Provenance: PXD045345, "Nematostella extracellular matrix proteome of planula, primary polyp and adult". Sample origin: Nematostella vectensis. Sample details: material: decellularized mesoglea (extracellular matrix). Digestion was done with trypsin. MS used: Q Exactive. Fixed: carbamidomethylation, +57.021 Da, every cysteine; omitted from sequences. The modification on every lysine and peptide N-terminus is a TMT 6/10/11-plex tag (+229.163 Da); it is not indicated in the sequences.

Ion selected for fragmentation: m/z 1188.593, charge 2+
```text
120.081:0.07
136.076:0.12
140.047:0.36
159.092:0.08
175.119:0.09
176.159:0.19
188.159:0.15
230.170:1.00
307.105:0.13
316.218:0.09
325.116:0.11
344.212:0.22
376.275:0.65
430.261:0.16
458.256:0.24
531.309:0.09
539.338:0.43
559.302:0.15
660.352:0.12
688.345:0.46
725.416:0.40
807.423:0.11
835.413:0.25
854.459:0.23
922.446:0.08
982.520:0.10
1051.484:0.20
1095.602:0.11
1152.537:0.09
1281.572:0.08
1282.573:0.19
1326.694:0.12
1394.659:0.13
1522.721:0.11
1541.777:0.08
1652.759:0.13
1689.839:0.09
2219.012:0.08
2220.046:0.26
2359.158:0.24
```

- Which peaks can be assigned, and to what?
  y1+ +K 376.28
y2+ +Y 539.34
y3+ +W 725.42
y4+ +E 854.46
y5+ +Q 982.52
y6+ +L 1095.60
y10+ 1541.78
b1+ +N 344.21
b2+ +N 458.26
b3+ +T 559.30
b4+ +E 688.35
b5+ +F 835.41
b6+ +S 922.45
b7+ +E 1051.48
b8+ +T 1152.54
b9+ +E 1281.57
b10+ +L 1394.66
b11+ +Q 1522.72
a1+ 316.22
a2+ 430.26
a3+ 531.31
a4+ 660.35
a5+ 807.42
immonium F 120.08
immonium Y 136.08
immonium W 159.09
whole tag 230.17

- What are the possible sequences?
  NNTEFSETELQEWYK (confidence 0.99)

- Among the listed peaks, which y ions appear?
  y1, y2, y3, y4, y5, y6 and y10.